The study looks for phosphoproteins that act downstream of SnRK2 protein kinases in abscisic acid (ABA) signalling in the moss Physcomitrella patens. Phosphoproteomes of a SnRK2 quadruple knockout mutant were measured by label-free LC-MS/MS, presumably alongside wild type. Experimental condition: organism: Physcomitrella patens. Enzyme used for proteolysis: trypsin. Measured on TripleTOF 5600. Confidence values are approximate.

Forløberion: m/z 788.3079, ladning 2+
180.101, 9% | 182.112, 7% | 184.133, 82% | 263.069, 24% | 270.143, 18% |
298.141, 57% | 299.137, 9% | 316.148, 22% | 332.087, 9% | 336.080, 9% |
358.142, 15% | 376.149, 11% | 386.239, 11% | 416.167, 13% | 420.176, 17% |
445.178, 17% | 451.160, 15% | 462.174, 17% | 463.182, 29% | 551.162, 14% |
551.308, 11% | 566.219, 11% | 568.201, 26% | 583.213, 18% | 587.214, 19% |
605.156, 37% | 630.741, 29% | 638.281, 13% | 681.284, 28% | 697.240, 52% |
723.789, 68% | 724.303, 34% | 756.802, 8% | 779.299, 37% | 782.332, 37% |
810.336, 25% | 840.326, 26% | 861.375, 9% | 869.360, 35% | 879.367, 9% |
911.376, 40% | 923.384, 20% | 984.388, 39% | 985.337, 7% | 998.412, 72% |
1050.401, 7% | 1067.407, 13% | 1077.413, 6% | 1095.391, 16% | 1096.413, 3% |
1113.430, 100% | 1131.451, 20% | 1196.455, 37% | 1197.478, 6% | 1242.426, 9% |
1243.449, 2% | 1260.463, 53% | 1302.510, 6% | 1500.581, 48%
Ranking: {"DSIM[Oxidation]DSTINC[Glutathione]R": "85%", "other": "15%"}
Molecular formula: C58H98N18O27S3; Calculated monoisotopic mass: 1574.6011 Da; Error: +0.1 ppm; Cleavages seen: 6 of 10; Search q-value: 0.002
Annotation:
  298.141 b3-H2O
  316.148 b3
  445.178 b4-H2O
  463.182 b4
  630.741 y8 2+
  697.240 y3
  779.299 parent-H2O 2+
  810.336 y4
  861.375 b8-H2O
  879.367 b8
  911.376 y5
  998.412 y6
  1096.413 y7-NH3
  1113.430 y7
  1243.449 y8-NH3
  1260.463 y8